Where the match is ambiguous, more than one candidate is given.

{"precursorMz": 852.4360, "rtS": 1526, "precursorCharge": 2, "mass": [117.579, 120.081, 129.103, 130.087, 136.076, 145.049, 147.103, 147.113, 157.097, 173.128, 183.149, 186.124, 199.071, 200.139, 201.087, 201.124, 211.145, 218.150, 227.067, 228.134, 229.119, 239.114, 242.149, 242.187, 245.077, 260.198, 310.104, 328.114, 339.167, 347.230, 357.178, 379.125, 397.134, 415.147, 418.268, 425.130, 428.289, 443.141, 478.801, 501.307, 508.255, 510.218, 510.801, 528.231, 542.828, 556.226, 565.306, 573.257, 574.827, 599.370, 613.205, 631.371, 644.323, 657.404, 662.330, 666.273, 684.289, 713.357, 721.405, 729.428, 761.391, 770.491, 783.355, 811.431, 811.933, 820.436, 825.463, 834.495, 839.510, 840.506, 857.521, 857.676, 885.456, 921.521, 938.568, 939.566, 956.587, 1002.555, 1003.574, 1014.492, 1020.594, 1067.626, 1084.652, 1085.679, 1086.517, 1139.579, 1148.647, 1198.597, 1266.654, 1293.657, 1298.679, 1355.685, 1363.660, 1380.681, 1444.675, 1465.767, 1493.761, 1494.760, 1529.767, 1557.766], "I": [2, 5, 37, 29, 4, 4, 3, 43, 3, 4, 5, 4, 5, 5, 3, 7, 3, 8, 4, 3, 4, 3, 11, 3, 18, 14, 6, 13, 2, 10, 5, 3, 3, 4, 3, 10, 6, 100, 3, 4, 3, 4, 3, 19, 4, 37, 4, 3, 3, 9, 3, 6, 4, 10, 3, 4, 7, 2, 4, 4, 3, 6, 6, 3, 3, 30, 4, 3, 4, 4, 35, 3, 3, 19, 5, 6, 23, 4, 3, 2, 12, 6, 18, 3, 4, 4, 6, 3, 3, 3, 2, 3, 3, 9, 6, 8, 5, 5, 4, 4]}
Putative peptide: (pyro)-QSEDLQVSLRM(ox)ASIK
Confidence in the match: 99%
PTMs: cyclisation to pyroglutamate on the N-terminus and oxidation on M11
Calculated monoisotopic mass: 1702.8560 Da
Explained intensity: 79%
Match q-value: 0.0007
Protein: Periplasmic heavy metal sensor (NITMOv2_3763, A0A0K2GH25)
Organism: Nitrospira moscoviensis
Explained peaks: 129.103: y1-H2O | 130.087: y1-NH3 | 147.113: y1 | 173.128: internal-SL-CO | 199.071: b2 | 200.139: internal-QV-CO | 201.124: internal-SL | 227.067: internal-ED-H2O | 228.134: internal-QV | 229.119: internal-DL | 242.149: internal-LQ | 242.187: y2-H2O | 245.077: internal-ED | 260.198: y2 | 310.104: b3-H2O | 328.114: b3 | 347.230: y3 | 357.178: internal-DLQ | 415.147: a4 | 418.268: y4 | 425.130: b4-H2O | 443.141: b4 | 478.801: y9-CH4SO(2+) | 501.307: y5-CH4SO | 510.801: y9(2+) | 528.231: a5 | 542.828: y10-CH4SO(2+) | 556.226: b5 | 565.306: y5 | 574.827: y10(2+) | 599.370: y11-CH4SO(2+) | 631.371: y11(2+) | 657.404: y6-CH4SO | 666.273: b6-H2O | 684.289: b6 | 721.405: y6 | 770.491: y7-CH4SO | 783.355: b7 | 820.436: parent-CH4SO(2+) | 834.495: y7 | 857.521: y8-CH4SO | 921.521: y8 | 956.587: y9-CH4SO | 1003.574: y9-NH3 | 1020.594: y9 | 1084.652: y10-CH4SO | 1139.579: b10 | 1148.647: y10 | 1380.681: b13-CH4SO | 1444.675: b13 | 1493.761: b14-CH4SO | 1494.760: b14-CH4SO isotope | 1529.767: a14 | 1557.766: b14

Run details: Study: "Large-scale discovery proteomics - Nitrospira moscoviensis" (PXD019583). The sample derives from Nitrospira moscoviensis. Recorded for this sample: strain: M-1; genome: NZ_CP011801.1; material: cells; medium: NOB mineral salts medium with nitrite; setting: membrane bioreactor, steady state; extract: membrane protein fraction (DDM solubilised). The proteins were cleaved with trypsin. Data were collected on Q Exactive.